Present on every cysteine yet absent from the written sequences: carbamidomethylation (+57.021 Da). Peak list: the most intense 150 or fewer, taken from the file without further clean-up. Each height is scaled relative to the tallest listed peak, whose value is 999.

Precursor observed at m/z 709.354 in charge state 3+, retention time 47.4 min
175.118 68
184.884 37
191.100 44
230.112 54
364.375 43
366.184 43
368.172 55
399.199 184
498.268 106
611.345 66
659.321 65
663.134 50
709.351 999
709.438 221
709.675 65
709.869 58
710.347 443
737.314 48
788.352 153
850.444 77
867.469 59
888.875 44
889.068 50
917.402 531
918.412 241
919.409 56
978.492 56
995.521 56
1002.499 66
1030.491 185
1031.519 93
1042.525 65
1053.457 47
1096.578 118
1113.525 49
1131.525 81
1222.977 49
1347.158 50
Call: LREEMEEITQQQLVHDK - 98%
Formula: C89H148N26O32S | Calculated mass: 2125.0474 Da | Taxon: Homo sapiens | Measured neutral mass: 2125.040 Da | Order taken from the database: L1-M5, H15-K17
Marked peaks:
  191.100 y3-H2O++
  230.112 internal-TQ
  399.199 y3
  498.268 y4
  611.345 y5
  659.321 b5
  788.352 b6
  850.444 y7-NH3
  867.469 y7
  917.402 b7
  918.412 b7 13C
  919.409 b7 13C2
  978.492 y8-NH3
  995.521 y8
  1002.499 a8
  1030.491 b8
  1096.578 y9
  1113.525 b9-H2O
  1131.525 b9

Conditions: Species: Homo sapiens. Recorded for this sample: material: retinal pigment epithelium, organelle-enriched fraction; clinical group: early AMD (Minnesota Grading System stage 2). Proteins were proteolysed with trypsin. Acquisition instrument: Orbitrap Fusion Lumos.